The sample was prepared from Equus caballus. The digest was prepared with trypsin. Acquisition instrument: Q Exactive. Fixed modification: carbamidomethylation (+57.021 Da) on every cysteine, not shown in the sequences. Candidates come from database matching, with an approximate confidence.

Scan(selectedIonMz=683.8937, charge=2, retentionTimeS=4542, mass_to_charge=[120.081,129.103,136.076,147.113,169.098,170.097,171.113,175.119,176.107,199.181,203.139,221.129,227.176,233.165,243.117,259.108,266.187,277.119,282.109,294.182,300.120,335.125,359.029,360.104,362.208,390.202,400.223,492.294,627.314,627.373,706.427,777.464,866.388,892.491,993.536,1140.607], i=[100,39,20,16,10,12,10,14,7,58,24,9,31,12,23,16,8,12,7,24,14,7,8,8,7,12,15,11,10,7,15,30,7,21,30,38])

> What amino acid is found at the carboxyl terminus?
R (arginine).

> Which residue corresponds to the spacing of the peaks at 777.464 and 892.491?
Difference 115.027, in line with aspartate (D) (residue mass 115.027).

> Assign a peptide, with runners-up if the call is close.
1) LLFTDATLGFLR, probability 99%

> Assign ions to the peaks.
m/z 175.119: y1
m/z 492.294: y4
m/z 706.427: y6
m/z 777.464: y7
m/z 892.491: y8
m/z 993.536: y9
m/z 1140.607: y10
m/z 227.176: b2
m/z 199.181: a2
m/z 171.113: LG internal
m/z 362.208: LFT internal
m/z 120.081: F immonium

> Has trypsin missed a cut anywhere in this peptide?
The peptide contains none.

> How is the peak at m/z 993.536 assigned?
Ion y9 is the peak at m/z 993.536: the last 9 residues (TDATLGFLR), charge 1+.

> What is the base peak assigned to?
Assignment for m/z 120.081: F immonium, i.e. the immonium ion of phenylalanine.